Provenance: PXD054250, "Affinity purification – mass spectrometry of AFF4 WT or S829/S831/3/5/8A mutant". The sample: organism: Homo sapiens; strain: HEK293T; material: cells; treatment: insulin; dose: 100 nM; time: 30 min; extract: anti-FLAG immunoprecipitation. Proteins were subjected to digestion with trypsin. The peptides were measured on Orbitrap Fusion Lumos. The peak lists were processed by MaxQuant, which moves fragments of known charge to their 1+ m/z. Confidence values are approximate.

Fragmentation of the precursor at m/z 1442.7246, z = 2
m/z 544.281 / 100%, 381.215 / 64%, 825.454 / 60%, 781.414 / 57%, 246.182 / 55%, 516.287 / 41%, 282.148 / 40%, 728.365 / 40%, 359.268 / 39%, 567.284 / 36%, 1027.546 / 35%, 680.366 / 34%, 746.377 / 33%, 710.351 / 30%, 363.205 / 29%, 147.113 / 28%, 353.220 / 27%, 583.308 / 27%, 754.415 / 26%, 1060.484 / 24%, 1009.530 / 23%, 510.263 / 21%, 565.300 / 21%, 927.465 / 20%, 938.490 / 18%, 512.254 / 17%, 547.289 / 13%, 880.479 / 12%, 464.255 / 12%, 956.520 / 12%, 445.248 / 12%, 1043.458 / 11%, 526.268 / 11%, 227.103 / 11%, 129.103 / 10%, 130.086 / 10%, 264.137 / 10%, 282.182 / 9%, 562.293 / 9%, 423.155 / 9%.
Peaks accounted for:
ion	m/z
y(1)-H2O+	129.103
y(1)-NH3+	130.086
y(1)+	147.113
b(8)-NH3+	1043.458
b(8)+	1060.484
Best hit: NFVQTWFHLRNTDLYLLMQEWK at M+2
Assignment confidence: very weak, 20%
Runners-up: QRPGQGLEWIGYINPSSGYTKYNQK (very weak, 15%); NFVQTWFHLRN(+0.98)TDLYLLMQEWK at M+1 (very weak, 10%)
Measured neutral mass: 2883.435 Da (M+2 peak)